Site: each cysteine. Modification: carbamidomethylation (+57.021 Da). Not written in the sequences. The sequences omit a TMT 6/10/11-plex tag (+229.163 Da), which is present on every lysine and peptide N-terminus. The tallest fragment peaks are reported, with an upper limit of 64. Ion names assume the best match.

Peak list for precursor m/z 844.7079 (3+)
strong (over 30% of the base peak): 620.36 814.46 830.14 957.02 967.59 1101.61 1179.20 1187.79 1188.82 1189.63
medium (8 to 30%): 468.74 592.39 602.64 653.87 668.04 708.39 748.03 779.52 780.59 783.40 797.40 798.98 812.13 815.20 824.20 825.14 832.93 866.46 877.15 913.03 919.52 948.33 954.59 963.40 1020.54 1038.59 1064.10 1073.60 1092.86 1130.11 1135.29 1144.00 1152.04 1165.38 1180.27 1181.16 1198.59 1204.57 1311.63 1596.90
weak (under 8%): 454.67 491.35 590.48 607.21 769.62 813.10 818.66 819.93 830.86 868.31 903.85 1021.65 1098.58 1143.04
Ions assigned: 468.74: b5^2+; 491.35: b2; 592.39: a3; 607.21: y5; 620.36: b3; 668.04: b9^2+; 708.39: y6; 748.03: b10^2+; 779.52: y7; 783.40: b11^2+; 798.98: y15^2+; 825.14: b12-18^2+; 866.46: y8; 877.15: y16^2+; 903.85: b14-18^2+; 913.03: b14^2+; 919.52: b5-17; 954.59: b15-18^2+; 957.02: y17^2+; 963.40: b15^2+; 967.59: y9; 1020.54: b16^2+ or y10-18; 1038.59: y10; 1064.10: b17^2+; 1073.60: b7-17; 1101.61: y19^2+; 1135.29: b18-18^2+; 1144.00: b18^2+; 1198.59: y11; 1204.57: b8-17; 1311.63: y12; 1596.90: y15
Interpretation: TCECRPGMICATSATNSCAR 99%
Chemical formula: C94[13C]4H167N32[15N]O35S5 | Share of listed intensity explained: 51% | Cleavages seen: 15 of 19 | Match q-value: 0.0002 | Precursor neutral mass: 2531.102 Da | Stretches of unproven order: P6-M8, N16-S17, A19-R20

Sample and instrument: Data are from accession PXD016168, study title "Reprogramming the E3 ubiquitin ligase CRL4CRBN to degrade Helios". The sample was taken from Homo sapiens. Sample conditions: run type: fraction series; strain: Jurkat; material: cells; health: T-cell acute lymphoblastic leukemia cell line; time: 4 hours; tmt channels: vehicle (DMSO) x3, ALV1 1 µM, ALV2 1 µM; fraction: 18. The peptides come from proteins digested with trypsin. Spectra from Orbitrap Fusion Lumos, fragmentation method CID. Expect fragment mass errors of up to 0.5 m/z.